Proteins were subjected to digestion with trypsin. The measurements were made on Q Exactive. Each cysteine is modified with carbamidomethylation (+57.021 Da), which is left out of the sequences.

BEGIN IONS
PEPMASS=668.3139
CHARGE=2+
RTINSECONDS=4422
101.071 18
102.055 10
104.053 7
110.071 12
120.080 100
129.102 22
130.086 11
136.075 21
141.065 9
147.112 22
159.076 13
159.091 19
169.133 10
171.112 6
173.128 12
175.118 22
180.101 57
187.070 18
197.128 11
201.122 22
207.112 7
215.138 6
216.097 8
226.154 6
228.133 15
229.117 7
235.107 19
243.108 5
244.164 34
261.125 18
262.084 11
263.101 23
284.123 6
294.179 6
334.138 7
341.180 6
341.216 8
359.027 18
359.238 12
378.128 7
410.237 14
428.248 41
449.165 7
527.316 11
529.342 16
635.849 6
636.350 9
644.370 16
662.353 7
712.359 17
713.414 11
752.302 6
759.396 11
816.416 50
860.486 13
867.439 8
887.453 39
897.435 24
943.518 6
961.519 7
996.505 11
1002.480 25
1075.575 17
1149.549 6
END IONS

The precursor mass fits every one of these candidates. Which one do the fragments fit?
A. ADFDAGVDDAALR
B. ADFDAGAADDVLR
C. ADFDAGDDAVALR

ADFDAGDDAVALR (C). Match counts for b and y ions: 10 for A, 9 for B and 12 for C.

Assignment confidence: 99%
Fragment matches: 120.080 = imm F | 159.076 = a2 | 175.118 = y1 | 187.070 = b2 | 334.138 = b3 | 359.238 = y3 | 378.128 = int DFD | 449.165 = b4 | 529.342 = y5 | 644.370 = y6 | 759.396 = y7 | 816.416 = y8 | 887.453 = y9 | 1002.480 = y10 | 1149.549 = y11